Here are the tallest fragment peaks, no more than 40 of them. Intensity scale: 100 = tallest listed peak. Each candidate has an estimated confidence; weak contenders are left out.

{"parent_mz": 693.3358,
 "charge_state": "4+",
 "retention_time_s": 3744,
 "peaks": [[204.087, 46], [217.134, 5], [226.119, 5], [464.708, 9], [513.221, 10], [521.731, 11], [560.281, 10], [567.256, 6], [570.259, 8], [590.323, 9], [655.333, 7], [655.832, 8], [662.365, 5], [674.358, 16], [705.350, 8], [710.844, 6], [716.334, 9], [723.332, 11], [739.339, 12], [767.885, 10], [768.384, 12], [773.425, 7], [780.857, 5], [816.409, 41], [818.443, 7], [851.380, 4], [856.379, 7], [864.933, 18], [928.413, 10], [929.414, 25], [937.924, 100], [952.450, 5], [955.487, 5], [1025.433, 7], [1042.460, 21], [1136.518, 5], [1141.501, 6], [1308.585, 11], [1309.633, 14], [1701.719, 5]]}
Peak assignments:
b(8)(2+) 464.708
b(9)-NH3(2+) 513.221
b(9)(2+) 521.731
b(10)(2+) 570.259
y(5) 590.323
y(11)(2+) 655.333
y(11)(2+) iso1 655.832
y(6) 705.350
y(12)-NH3(2+) 710.844
b(6) 716.334
y(13)(2+) 767.885
y(13)(2+) iso1 768.384
y(14)(2+) 816.409
y(7) 818.443
y(15)(2+) 864.933
b(8) 928.413
y(8) 955.487
b(9)-NH3 1025.433
b(9) 1042.460
y(11) 1309.633
Sequence: SKDRDNPDNPPPQPEQHIDTNLSR (strong, 90%)
Elemental formula: C114H180N38O43
Monoisotopic mass: 2769.3066 Da
Error: +2.7 ppm
Neutral mass: 2769.314 Da
Order taken from the database: S1-N6, P7-D8, P12-Q13, P14-Q16, T20-R24

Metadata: Source organism: Arabidopsis thaliana. The peptides come from proteins digested with trypsin. Instrument = Q Exactive Plus.